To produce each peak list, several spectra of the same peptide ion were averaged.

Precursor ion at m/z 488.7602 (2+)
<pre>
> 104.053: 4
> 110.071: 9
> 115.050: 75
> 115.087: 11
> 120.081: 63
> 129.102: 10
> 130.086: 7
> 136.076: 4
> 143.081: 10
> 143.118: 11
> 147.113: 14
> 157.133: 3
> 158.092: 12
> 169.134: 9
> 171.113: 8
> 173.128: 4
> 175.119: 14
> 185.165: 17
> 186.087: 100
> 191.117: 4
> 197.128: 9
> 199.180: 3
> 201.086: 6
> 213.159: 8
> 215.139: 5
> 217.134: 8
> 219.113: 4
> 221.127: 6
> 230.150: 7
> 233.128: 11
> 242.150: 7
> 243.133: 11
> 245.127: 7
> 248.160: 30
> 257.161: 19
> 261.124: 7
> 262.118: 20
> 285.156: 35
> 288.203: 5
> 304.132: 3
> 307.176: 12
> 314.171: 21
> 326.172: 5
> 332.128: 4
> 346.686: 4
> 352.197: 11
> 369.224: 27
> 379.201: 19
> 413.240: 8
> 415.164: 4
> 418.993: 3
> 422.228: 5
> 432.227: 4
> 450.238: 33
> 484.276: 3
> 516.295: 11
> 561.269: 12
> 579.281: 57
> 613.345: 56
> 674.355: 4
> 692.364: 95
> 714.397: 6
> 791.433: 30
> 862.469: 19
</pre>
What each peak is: immonium M (104.05), b1 (115.05), y1-H2O (129.10), y1-NH3 (130.09), internal AV-CO (143.12), y1 (147.11), a2 (158.09), internal AV (171.11), internal VI-CO (185.17), b2 (186.09), internal EA (201.09), internal VI (213.16), internal IE-CO (215.14), y2-H2O (230.15), internal IE (243.13), y2 (248.16), a3 (257.16), b3 (285.16), internal AMT (304.13), internal IEA (314.17), internal EAM (332.13), y6^2 (346.69), y3 (379.20), internal AVIE (413.24), y4-H2O (432.23), y4 (450.24), y5-H2O (561.27), y5 (579.28), y6-H2O (674.36), y6 (692.36), y7 (791.43), y8 (862.47)
Suggested sequence: [Carbamyl]-AAVIEAMTK (prob. 99%)
Elemental formula: C41H73N11O14S
Explained intensity: 66%
Bonds covered: 8 of 8

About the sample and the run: The sample comes from Escherichia coli. MS2 fragmentation method: HCD.